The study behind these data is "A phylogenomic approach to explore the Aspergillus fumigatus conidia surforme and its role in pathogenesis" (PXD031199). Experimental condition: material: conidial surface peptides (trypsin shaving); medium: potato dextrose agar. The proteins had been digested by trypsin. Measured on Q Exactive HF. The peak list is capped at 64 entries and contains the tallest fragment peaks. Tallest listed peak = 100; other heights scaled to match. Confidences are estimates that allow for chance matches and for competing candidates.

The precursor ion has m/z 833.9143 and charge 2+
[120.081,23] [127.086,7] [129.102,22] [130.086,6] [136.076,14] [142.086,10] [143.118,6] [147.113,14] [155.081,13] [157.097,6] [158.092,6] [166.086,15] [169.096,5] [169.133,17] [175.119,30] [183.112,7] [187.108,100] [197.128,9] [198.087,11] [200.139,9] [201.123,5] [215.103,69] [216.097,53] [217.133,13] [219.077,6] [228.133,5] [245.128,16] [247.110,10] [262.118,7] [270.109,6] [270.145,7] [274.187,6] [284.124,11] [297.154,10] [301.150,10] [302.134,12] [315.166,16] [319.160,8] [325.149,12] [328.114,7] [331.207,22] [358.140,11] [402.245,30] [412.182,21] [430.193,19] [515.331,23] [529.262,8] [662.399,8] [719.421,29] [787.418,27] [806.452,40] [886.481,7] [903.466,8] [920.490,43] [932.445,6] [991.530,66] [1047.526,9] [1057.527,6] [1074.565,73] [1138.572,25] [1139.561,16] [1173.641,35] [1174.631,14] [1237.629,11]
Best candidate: DVSQVM(+15.99)ANSGFLAGVR, very strong, 99%
Modified residues: oxidation on M6
Calculated mass: 1665.8145 Da
Mass error: -0.2 ppm
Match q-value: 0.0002
Source protein: chitinase (AFUA_7G05140, Q4WGI4)
Position in protein: 312-327
Specificity: one end was not made by the enzyme
Fragment assignments: 175.119 -> y1, 274.187 -> y2, 331.207 -> y3, 402.245 -> y4, 515.331 -> y5, 662.399 -> y6, 719.421 -> y7, 806.452 -> y8, 920.490 -> y9, 991.530 -> y10, 1138.572 -> y11, 1237.629 -> y12, 215.103 -> b2, 302.134 -> b3, 430.193 -> b4, 529.262 -> b5, 158.092 -> y1-NH3, 903.466 -> y9-NH3, 1074.565 -> y11-CH4SO, 1173.641 -> y12-CH4SO, 284.124 -> b3-H2O, 412.182 -> b4-H2O, 187.108 -> a2, 129.102 -> int GV-CO, 157.097 -> int GV, 198.087 -> int SQ-H2O, 200.139 -> int QV-CO, 216.097 -> int SQ, 219.077 -> int M(+15.99)A, 228.133 -> int QV, 247.110 -> int VM(+15.99), 297.154 -> int VSQ-H2O, 315.166 -> int VSQ, 120.081 -> imm F